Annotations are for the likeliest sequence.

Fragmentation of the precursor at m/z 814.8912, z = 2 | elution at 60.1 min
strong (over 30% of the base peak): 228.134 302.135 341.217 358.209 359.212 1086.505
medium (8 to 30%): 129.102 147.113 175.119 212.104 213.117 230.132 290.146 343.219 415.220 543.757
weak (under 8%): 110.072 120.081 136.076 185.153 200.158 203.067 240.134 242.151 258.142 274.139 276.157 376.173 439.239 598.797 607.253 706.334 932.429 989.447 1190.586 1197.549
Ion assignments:
- 175.119: y1
- 290.146: y2
- 706.334: y6
- 932.429: y8
- 989.447: y9
- 1086.505: y10
- 543.757: y10++
- 203.067: b2
- 302.135: b3
- 415.220: b4
- 1197.549: y11-NH3
- 274.139: a3
- 341.217: internal-VLQ
Peptide call: SDVLQPGPEVTTDDR, very high, 99%
Elemental formula: C67H109N19O28 | Theoretical neutral mass: 1627.7689 Da | Error: -0.7 ppm | Bonds covered: 9 of 14 | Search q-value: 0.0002 | Protein match: SEC24 homolog C, COPII coat complex component (SEC24C, A0A3Q2UGR5) | Location: 962-976

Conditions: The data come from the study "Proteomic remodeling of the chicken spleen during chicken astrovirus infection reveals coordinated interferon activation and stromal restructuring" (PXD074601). Material from Gallus gallus was analysed. Recorded for this sample: strain: specific-pathogen-free White Leghorn; material: spleen; time: 4 days post-infection. Cleavage enzyme: trypsin. Note that the instrument was Q Exactive.